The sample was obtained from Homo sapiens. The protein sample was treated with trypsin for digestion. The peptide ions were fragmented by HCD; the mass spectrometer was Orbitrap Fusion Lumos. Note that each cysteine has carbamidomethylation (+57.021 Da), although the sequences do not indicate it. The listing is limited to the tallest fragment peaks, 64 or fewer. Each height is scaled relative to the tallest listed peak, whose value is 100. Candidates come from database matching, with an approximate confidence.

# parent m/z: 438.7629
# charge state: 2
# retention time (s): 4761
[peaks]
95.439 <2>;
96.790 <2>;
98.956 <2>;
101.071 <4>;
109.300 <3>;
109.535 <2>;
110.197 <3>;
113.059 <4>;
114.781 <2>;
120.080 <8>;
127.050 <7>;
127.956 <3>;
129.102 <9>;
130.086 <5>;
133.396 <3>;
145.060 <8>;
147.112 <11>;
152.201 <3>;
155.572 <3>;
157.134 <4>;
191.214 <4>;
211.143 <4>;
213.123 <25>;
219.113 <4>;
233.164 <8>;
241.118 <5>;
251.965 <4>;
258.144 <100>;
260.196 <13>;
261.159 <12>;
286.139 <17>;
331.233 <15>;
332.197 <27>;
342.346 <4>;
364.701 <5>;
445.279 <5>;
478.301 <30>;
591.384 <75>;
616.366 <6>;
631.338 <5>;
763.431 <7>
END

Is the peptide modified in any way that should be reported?
No modification to report.

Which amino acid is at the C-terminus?
The residue is lysine (K).

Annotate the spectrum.
  120.080 F immonium
  129.102 y1-H2O
  130.086 y1-NH3
  145.060 a2
  147.112 y1
  219.113 internal FA
  233.164 internal IF-CO
  258.144 a3
  260.196 y2
  261.159 internal IF
  286.139 b3
  331.233 y3
  332.197 internal IFA
  445.279 internal IIFA
  478.301 y4
  591.384 y5

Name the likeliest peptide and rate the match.
DGIIFALK
ID confidence: confident

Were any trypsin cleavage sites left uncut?
There are none.

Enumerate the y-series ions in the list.
y1, y2, y3, y4 and y5.

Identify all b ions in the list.
b3.

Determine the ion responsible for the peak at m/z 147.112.
What appears at m/z 147.112 is y1, namely the last residue (K), charge 1+.